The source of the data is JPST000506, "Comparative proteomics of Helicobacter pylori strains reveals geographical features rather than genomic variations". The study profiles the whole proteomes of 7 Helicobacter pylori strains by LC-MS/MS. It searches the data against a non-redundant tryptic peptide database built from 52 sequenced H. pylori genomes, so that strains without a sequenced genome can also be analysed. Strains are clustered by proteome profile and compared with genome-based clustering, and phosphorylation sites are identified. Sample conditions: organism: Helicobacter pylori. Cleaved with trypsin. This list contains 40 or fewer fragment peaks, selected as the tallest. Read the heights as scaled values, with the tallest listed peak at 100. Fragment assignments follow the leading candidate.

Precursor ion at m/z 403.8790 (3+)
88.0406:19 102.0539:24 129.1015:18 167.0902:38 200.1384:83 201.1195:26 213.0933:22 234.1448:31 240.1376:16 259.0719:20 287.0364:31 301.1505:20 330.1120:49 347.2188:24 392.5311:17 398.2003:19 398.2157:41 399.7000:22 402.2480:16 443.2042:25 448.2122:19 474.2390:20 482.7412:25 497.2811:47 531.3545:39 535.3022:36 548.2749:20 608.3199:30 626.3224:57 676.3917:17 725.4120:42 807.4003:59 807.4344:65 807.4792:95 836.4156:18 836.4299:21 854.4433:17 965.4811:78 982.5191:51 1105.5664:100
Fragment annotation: 200.1384 (a2), 965.4811 (y8-NH3), 626.3224 (y5), 497.2811 (y4), 398.2157 (y3), 608.3199 (y5-H2O), 482.7412 (y8-H2O²⁺), 102.0539 (immonium E), 836.4299 (y7-H2O), 398.2003 (precursor-NH3³⁺), 129.1015 (y1-H2O), 854.4433 (y7)
Leading candidate: NIQEVEVGH(+57.02)K (very low, 35%)
Measured neutral mass: 1208.615 Da